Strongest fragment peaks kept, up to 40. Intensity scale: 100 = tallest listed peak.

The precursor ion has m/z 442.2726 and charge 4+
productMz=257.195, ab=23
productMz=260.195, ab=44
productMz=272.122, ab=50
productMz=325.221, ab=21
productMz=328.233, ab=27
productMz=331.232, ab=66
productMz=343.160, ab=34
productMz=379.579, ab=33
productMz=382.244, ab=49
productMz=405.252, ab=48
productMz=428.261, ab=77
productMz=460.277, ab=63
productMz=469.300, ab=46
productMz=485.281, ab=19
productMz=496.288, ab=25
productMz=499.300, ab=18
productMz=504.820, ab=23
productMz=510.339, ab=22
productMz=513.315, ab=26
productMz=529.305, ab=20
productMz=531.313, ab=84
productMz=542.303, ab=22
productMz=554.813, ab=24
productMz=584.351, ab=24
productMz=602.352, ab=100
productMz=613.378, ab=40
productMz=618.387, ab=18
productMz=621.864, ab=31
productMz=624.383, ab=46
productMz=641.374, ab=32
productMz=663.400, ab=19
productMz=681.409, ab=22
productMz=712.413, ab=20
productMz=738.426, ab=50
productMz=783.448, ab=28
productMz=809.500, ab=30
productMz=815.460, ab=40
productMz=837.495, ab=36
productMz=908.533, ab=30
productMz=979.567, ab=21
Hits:
  AKKPVGKGGKGGVAAEALK, 99%
Calculated mass: 1765.0574 Da
Precursor error: +2.2 ppm
Explained intensity: 50%
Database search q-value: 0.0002
Source protein: Large ribosomal subunit protein mL54 (Mrpl54, Q9CPW3)
Protein positions: 36-54
Measured neutral mass: 1765.061 Da
Peak labels: {"260.195": "y2", "272.122": "AAE internal", "325.221": "KPV internal", "328.233": "b3", "331.232": "y3", "343.160": "AAEA internal", "382.244": "KPVG internal", "460.277": "y4", "496.288": "PVGKGG internal", "504.820": "b11²⁺", "529.305": "y12²⁺", "531.313": "y5", "584.351": "y6-H2O", "602.352": "y6", "618.387": "b14²⁺", "621.864": "y14²⁺", "815.460": "y9"}

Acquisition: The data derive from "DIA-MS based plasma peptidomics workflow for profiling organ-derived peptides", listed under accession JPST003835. Organism: Mus musculus. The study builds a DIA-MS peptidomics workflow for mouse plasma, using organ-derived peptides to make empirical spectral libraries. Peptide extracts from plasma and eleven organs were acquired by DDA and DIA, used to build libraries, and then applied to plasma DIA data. Sample details: material: kidney; extract: endogenous peptide extract. The peptides were analyzed without enzymatic digestion. The instrument used was timsTOF HT.